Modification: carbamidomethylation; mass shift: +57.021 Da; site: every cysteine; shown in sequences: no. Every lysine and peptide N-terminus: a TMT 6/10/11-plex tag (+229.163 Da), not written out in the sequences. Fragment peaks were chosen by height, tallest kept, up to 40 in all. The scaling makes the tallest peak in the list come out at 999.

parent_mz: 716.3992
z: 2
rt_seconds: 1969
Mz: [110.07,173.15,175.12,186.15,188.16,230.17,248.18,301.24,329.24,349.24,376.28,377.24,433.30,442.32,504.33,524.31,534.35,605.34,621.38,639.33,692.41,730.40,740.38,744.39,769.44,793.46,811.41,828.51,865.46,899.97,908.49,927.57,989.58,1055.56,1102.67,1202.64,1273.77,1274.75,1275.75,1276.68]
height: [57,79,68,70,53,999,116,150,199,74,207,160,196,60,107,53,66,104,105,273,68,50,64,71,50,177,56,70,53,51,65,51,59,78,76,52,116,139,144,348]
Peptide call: FFDTASTGK (99%)
PTMs: only the fixed ones | Monoisotopic mass: 1430.7811 Da | Error: +1.9 ppm | Explained intensity: 52% | Backbone bonds with an ion: 8 of 8 | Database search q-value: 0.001 | Observed mass: 1430.784 Da | Specificity: one end was not made by the enzyme | Order not fixed by the main ion series: none
Matched peaks:
| m/z | ion |
|---|---|
| 230.17 | whole tag |
| 639.33 | b3 |
| 376.28 | y1 |
| 433.30 | y2 |
| 793.46 | y6 |
| 377.24 | b1 |
| 621.38 | y4 |
| 1055.56 | y8 |
| 349.24 | a1 |
| 692.41 | y5 |
| 534.35 | y3 |
| 908.49 | y7 |
| 740.38 | b4 |
| 811.41 | b5 |
| 524.31 | b2 |

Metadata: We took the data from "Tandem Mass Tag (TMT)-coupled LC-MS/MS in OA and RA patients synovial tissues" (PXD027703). Material from Homo sapiens was analysed. Sample conditions: run type: fraction series; material: synovial tissue; mixed groups: rheumatoid arthritis pools and osteoarthritis pools; extract: high pH reversed-phase peptide fraction. Proteolysis was carried out with trypsin. The instrument was Q Exactive, and the fragmentation method was HCD.